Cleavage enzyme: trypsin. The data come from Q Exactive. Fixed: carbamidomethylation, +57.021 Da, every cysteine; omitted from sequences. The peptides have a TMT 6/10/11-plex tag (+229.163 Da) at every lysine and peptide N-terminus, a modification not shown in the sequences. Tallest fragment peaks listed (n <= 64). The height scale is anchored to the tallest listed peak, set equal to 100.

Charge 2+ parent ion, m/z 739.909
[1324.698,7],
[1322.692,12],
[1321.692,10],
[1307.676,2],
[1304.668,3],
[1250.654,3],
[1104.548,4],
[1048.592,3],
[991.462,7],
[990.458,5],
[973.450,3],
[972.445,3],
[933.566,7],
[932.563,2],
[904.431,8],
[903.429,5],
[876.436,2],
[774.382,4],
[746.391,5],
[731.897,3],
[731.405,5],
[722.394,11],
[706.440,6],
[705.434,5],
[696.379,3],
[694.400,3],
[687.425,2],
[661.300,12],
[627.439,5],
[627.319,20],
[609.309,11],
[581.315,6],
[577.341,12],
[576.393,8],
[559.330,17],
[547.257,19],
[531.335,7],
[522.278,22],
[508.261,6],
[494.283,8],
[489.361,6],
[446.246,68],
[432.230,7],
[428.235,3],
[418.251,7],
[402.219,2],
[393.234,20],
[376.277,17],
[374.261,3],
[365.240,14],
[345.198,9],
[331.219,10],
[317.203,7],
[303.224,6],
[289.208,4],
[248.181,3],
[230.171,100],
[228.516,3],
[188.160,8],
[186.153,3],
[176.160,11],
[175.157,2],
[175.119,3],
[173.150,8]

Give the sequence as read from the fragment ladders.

Precursor m/z = 739.909, charge = 2+, neutral mass = 1477.803 Da.

We read the y series from the C-terminus, starting from water plus a proton (19.018):
y1 376.277: +357.259 = K(+229.16)
y2 489.361: +113.084 = L/I
y3 576.393: +87.032 = S
y4 705.434: +129.041 = E
y6 932.563: +227.129 = possibly A + R, or L/I + N, or Q + V (order not shown)
Remainder from the last y ion to MH+: 546.25 = a stretch that the mass alone does not identify

Series: b; read from: N-terminus; start: a proton (1.007):
b1 317.203: +316.196 = S with the terminal +229.16
b2 432.230: +115.027 = D
b3 547.257: +115.027 = D
b4 661.300: +114.043 = N
b5 774.382: +113.082 = L/I
b6 903.429: +129.047 = E
b7 990.458: +87.029 = S
MH+ less water exceeds the last b ion by 470.34, corresponding to possibly K(+229.16) + L/I (order not shown)

The peptide assignment is SDDNIESIK, for which the calculated mass is 1477.803 Da. The mass differences alone cannot distinguish L from I.

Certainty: almost certain, 99%
Fragment assignments: 230.171 [cleaved tag]; 289.208 [a1]; 317.203 [b1]; 376.277 [y1]; 432.230 [b2]; 489.361 [y2]; 547.257 [b3]; 576.393 [y3]; 661.300 [b4]; 687.425 [y4-18]; 705.434 [y4]; 746.391 [a5]; 774.382 [b5]; 903.429 [b6]; 932.563 [y6]; 972.445 [b7-18]; 990.458 [b7]